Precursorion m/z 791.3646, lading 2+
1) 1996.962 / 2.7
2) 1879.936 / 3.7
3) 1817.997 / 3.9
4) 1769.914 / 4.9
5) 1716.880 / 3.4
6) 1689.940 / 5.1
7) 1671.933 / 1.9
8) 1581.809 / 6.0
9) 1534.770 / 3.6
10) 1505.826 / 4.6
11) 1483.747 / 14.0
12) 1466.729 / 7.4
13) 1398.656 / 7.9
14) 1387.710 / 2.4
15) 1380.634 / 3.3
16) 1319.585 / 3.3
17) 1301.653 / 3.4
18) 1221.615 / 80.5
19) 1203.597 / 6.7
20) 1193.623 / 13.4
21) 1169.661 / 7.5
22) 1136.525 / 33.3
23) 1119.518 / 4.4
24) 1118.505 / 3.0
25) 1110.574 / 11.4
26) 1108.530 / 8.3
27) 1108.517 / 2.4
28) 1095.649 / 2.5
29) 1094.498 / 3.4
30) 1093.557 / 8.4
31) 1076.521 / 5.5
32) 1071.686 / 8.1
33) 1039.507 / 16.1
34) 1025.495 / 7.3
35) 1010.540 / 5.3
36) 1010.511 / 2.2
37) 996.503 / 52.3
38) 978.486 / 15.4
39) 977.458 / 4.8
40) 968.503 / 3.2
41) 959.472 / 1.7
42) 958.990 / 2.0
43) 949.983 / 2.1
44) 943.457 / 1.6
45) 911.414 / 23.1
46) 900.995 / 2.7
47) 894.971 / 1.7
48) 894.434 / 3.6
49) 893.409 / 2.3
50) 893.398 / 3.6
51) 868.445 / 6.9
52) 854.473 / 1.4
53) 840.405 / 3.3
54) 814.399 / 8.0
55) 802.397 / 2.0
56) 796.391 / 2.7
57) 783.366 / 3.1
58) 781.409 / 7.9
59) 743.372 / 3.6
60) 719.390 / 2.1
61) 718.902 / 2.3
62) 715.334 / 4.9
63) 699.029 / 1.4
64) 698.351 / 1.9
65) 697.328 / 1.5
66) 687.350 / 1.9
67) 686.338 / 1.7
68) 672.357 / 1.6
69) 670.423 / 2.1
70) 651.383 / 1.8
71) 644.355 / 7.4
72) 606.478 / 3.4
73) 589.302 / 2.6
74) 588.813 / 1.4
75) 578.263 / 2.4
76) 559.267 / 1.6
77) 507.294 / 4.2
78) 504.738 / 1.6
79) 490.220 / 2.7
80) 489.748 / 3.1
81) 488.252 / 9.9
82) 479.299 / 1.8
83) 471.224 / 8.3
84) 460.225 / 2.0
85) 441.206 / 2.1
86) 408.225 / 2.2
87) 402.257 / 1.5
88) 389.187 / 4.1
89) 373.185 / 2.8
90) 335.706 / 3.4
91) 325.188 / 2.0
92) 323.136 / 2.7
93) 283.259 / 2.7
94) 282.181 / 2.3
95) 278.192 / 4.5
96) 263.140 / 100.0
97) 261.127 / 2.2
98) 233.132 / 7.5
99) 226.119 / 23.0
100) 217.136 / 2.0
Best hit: LS(+79.97)PQVHHSQPQPF (99%)
Modified residues: phosphorylation on S2; Elemental formula: C68H101N20O22P; Bond coverage: 6 of 12; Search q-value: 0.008; Protein match: Centrosome-associated protein 350 (CEP350, Q5VT06); Protein's organism: Homo sapiens; Precursor neutral mass: 1580.715 Da; Specificity: one end was not made by the enzyme; Residues whose order the peaks leave open: L1-S2, P3-Q4, H7-Q9, P10-Q11, P12-F13
Interpreted peaks: 263.140 y(2), 1221.615 b(11)-H3PO4, 996.503 b(9)-H3PO4, 226.119 PQ internal, 488.252 y(4), 1093.557 b(10)-H3PO4, 471.224 y(4)-NH3, 1398.656 b(12)-H2O, 781.409 b(7)-H3PO4, 644.355 b(6)-H3PO4, 868.445 b(8)-H3PO4, 1076.521 y(9), 977.458 y(8), 507.294 b(5)-H3PO4, 1301.653 y(11), 1094.498 b(9), 1319.585 b(11), 840.405 y(7), 373.185 y(3)-H2O, 490.220 HHSQ internal, 408.225 b(4)-H3PO4, 325.188 PQV internal, 686.338 PQVHHS internal

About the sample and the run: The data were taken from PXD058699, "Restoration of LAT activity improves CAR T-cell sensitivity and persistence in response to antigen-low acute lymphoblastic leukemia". Organism(s): Homo sapiens. enzyme=trypsin. Note that the instrument was Q Exactive HF-X. Fragment peaks have been charge-reduced to 1+ wherever their charge could be determined.